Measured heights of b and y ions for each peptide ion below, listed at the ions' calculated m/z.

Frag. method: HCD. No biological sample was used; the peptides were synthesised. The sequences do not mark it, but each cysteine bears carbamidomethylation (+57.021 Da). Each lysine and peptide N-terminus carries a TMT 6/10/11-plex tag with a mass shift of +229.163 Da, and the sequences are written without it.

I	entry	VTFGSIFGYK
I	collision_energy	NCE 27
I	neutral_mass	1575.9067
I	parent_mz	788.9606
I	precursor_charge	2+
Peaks
329.239 = 100 <b_1>
376.276 = 49 <y_1>
430.286 = 44 <b_2>
539.339 = 14 <y_2>
577.355 = 36 <b_3>
596.361 = 42 <y_3>
634.376 = 15 <b_4>
721.408 = 25 <b_5>
743.429 = 65 <y_4>
834.492 = 41 <b_6>
856.513 = 17 <y_5>
943.545 = 15 <y_6>
981.561 = 23 <b_7>
1000.567 = 33 <y_7>
1038.582 = 10 <b_8>
1147.635 = 23 <y_8>
1201.646 = 11 <b_9>
1248.683 = 57 <y_9>

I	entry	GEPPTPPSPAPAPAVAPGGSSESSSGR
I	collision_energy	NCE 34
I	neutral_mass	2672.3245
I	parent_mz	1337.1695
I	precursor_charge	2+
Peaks
287.192 = 7 <b_1>
416.234 = 90 <b_2>
493.237 = 11 <y_5>
513.287 = 21 <b_3>
610.340 = 2 <b_4>
673.321 = 3 <y_15(2+)>
711.387 = 76 <b_5>
853.365 = 4 <y_9>
981.979 = 70 <y_22(2+)>
992.525 = 15 <b_8>
1007.439 = 42 <y_11>
1032.503 = 3 <y_23(2+)>
1078.476 = 20 <y_12>
1129.556 = 100 <y_25(2+)>
1160.615 = 14 <b_10>
1177.544 = 6 <y_13>
1345.634 = 24 <y_15>
1513.724 = 19 <y_17>
1595.863 = 5 <b_15>
1666.900 = 3 <b_16>
1681.814 = 9 <y_19>
1962.952 = 11 <y_22>

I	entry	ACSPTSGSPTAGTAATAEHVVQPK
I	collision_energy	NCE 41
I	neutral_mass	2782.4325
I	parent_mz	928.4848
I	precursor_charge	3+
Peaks
301.207 = 14 <b_1>
376.276 = 29 <y_1>
461.238 = 12 <b_2>
468.795 = 1 <y_6(2+)>
473.328 = 100 <y_2>
548.270 = 24 <b_3>
601.387 = 9 <y_3>
700.456 = 21 <y_4>
746.370 = 14 <b_5>
799.524 = 7 <y_5>
833.402 = 13 <b_6>
890.424 = 13 <b_7>
936.583 = 5 <y_6>
977.456 = 41 <b_8>
1175.556 = 7 <b_10>
1246.594 = 6 <b_11>
1303.615 = 3 <b_12>
1404.663 = 3 <b_13>
1475.700 = 2 <b_14>

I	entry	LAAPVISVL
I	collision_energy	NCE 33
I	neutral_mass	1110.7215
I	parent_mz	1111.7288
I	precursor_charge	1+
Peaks
231.170 = 1 <y_2>
343.254 = 22 <b_1>
414.291 = 54 <b_2>
431.286 = 1 <y_4>
485.328 = 100 <b_3>
582.381 = 10 <b_4>
627.408 = 6 <y_6>
681.450 = 44 <b_5>
698.445 = 1 <y_7>
794.534 = 31 <b_6>
881.566 = 23 <b_7>
980.634 = 8 <b_8>

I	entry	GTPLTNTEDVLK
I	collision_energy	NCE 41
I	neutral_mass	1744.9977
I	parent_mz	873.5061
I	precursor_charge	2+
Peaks
287.192 = 58 <b_1>
376.276 = 100 <y_1>
388.239 = 95 <b_2>
467.276 = 7 <y_6(2+)>
485.292 = 3 <b_3>
489.360 = 49 <y_2>
588.428 = 45 <y_3>
598.376 = 34 <b_4>
699.424 = 17 <b_5>
703.455 = 20 <y_4>
813.467 = 15 <b_6>
832.498 = 11 <y_5>
914.514 = 5 <b_7>
933.545 = 9 <y_6>
1043.557 = 5 <b_8>
1047.588 = 7 <y_7>
1148.636 = 8 <y_8>
1158.584 = 34 <b_9>
1257.652 = 5 <b_10>
1261.720 = 2 <y_9>
1358.773 = 8 <y_10>
1370.736 = 3 <b_11>

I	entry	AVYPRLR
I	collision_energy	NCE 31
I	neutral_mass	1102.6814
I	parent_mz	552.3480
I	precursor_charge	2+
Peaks
175.119 = 100 <y_1>
271.182 = 8 <y_4(2+)>
288.203 = 29 <y_2>
301.207 = 69 <b_1>
400.276 = 52 <b_2>
402.248 = 9 <y_6(2+)>
408.750 = 28 <b_5(2+)>
465.292 = 22 <b_6(2+)>
541.357 = 46 <y_4>
563.339 = 76 <b_3>
704.420 = 50 <y_5>
803.489 = 53 <y_6>
816.493 = 35 <b_5>
929.577 = 52 <b_6>

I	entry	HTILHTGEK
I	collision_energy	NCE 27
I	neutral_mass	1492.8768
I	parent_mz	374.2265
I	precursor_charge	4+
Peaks
184.118 = 32 <b_1(2+)>
234.642 = 9 <b_2(2+)>
277.839 = 21 <b_5(3+)>
311.522 = 12 <b_6(3+)>
330.529 = 8 <b_7(3+)>
332.197 = 5 <y_4(2+)>
347.726 = 5 <b_4(2+)>
376.276 = 100 <y_1>
400.727 = 22 <y_5(2+)>
416.256 = 22 <b_5(2+)>
457.269 = 32 <y_6(2+)>
468.277 = 15 <b_2>
495.290 = 5 <b_7(2+)>
505.318 = 61 <y_2>
513.811 = 14 <y_7(2+)>
562.340 = 85 <y_3>
564.335 = 9 <y_8(2+)>
581.361 = 15 <b_3>
663.387 = 32 <y_4>
694.445 = 26 <b_4>

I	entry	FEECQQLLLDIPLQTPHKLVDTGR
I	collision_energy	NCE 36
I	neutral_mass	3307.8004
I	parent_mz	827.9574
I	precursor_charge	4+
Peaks
175.119 = 3 <y_1>
232.140 = 1 <y_2>
333.188 = 22 <y_3>
377.239 = 2 <b_1>
448.215 = 3 <y_4>
506.281 = 8 <b_2>
509.316 = 1 <y_7(2+)>
547.283 = 2 <y_5>
564.332 = 6 <y_13(3+)>
577.846 = 1 <y_8(2+)>
602.026 = 1 <y_14(3+)>
626.372 = 15 <y_9(2+)>
635.324 = 27 <b_3>
660.367 = 3 <y_6>
676.896 = 7 <y_10(2+)>
740.925 = 8 <y_11(2+)>
795.354 = 20 <b_4>
797.467 = 5 <y_12(2+)>
845.994 = 100 <y_13(2+)>
902.536 = 22 <y_14(2+)>
923.413 = 18 <b_5>
960.049 = 24 <y_15(2+)>
1016.591 = 24 <y_16(2+)>
1051.472 = 34 <b_6>
1073.133 = 14 <y_17(2+)>
1129.675 = 4 <y_18(2+)>
1154.684 = 1 <y_8>
1164.556 = 17 <b_7>
1251.737 = 12 <y_9>
1277.640 = 5 <b_8>
1352.785 = 5 <y_10>
1390.724 = 1 <b_9>
1480.843 = 1 <y_11>
1505.751 = 5 <b_10>
1690.980 = 3 <y_13>

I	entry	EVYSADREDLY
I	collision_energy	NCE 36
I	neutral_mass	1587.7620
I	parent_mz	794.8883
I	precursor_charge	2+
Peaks
182.081 = 6 <y_1>
295.165 = 4 <y_2>
359.213 = 55 <b_1>
458.281 = 36 <b_2>
525.775 = 11 <b_7(2+)>
590.296 = 9 <b_8(2+)>
621.345 = 30 <b_3>
647.809 = 100 <b_9(2+)>
695.336 = 43 <y_5>
704.351 = 9 <b_10(2+)>
708.377 = 30 <b_4>
779.414 = 19 <b_5>
810.363 = 2 <y_6>
881.400 = 4 <y_7>
894.441 = 38 <b_6>
968.432 = 15 <y_8>
1131.495 = 19 <y_9>
1230.564 = 26 <y_10>

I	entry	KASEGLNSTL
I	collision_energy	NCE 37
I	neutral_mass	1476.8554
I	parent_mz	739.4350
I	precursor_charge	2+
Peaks
132.102 = 6 <y_1>
233.150 = 18 <y_2>
320.182 = 1 <y_3>
466.284 = 76 <b_5(2+)>
522.826 = 45 <b_6(2+)>
579.848 = 100 <b_7(2+)>
587.428 = 17 <b_1>
623.364 = 26 <b_8(2+)>
658.465 = 7 <b_2>
673.888 = 5 <b_9(2+)>
745.497 = 5 <b_3>
874.540 = 11 <b_4>
931.561 = 19 <b_5>
1044.645 = 8 <b_6>
1158.688 = 8 <b_7>
1245.720 = 1 <b_8>

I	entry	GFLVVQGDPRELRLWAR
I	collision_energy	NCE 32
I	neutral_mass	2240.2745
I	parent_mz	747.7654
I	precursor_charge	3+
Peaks
175.119 = 4 <y_1>
434.260 = 2 <b_2>
547.344 = 4 <b_3>
598.854 = 100 <y_9(2+)>
646.413 = 6 <b_4>
745.481 = 3 <b_5>
873.540 = 1 <b_6>
1045.588 = 17 <b_8>

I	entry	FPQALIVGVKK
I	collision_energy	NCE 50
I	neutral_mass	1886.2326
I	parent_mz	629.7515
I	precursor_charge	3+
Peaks
376.276 = 48 <y_1>
377.239 = 100 <b_1>
416.805 = 2 <y_3(2+)>
445.315 = 9 <y_4(2+)>
474.291 = 9 <b_2>
494.850 = 7 <y_5(2+)>
551.392 = 4 <y_6(2+)>
602.350 = 52 <b_3>
643.452 = 2 <y_8(2+)>
673.387 = 57 <b_4>
733.534 = 28 <y_2>
786.471 = 28 <b_5>
889.624 = 27 <y_4>
899.555 = 8 <b_6>
988.692 = 19 <y_5>
998.624 = 3 <b_7>
1055.645 = 3 <b_8>
1101.776 = 8 <y_6>
1214.860 = 2 <y_7>
1285.897 = 2 <y_8>

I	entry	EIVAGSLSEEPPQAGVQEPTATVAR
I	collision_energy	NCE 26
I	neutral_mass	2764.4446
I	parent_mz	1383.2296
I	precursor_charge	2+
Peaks
175.119 = 9 <y_1>
246.156 = 6 <y_2>
345.224 = 3 <y_3>
359.213 = 10 <b_1>
446.272 = 7 <y_4>
472.297 = 16 <b_2>
517.309 = 3 <y_5>
571.365 = 30 <b_3>
642.402 = 25 <b_4>
699.424 = 10 <b_5>
715.410 = 34 <y_7>
761.405 = 7 <y_15(2+)>
786.456 = 15 <b_6>
844.452 = 8 <y_8>
899.540 = 24 <b_7>
972.511 = 12 <y_9>
986.572 = 11 <b_8>
1071.579 = 5 <y_10>
1115.615 = 18 <b_9>
1128.601 = 15 <y_11>
1199.638 = 9 <y_12>
1244.657 = 100 <b_10>
1341.710 = 4 <b_11>
1424.749 = 5 <y_14>
1521.802 = 56 <y_15>
1566.821 = 5 <b_13>
1637.858 = 4 <b_14>
1650.845 = 7 <y_16>
1866.919 = 2 <y_18>

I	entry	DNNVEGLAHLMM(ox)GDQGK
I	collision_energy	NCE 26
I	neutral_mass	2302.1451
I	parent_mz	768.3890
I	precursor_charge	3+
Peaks
345.197 = 3 <b_1>
376.276 = 3 <y_1>
433.297 = 18 <y_2>
440.723 = 3 <y_6(2+)>
561.356 = 24 <y_3>
562.786 = 9 <y_8(2+)>
573.283 = 3 <b_3>
590.301 = 97 <b_9(2+)>
631.315 = 36 <y_9(2+)>
646.843 = 100 <b_10(2+)>
666.834 = 15 <y_10(2+)>
672.351 = 3 <b_4>
676.383 = 9 <y_4>
712.364 = 55 <b_11(2+)>
723.376 = 3 <y_11(2+)>
733.404 = 30 <y_5>
751.886 = 15 <y_12(2+)>
785.881 = 36 <b_12(2+)>
801.394 = 9 <b_5>
814.392 = 9 <b_13(2+)>
858.415 = 6 <b_6>
871.906 = 27 <b_14(2+)>
880.440 = 24 <y_6>
935.935 = 9 <b_15(2+)>
964.446 = 3 <b_16(2+)>
971.500 = 9 <b_7>
979.985 = 3 <y_16(2+)>
1011.480 = 30 <y_7>
1042.537 = 27 <b_8>
1124.564 = 12 <y_8>
1179.596 = 6 <b_9>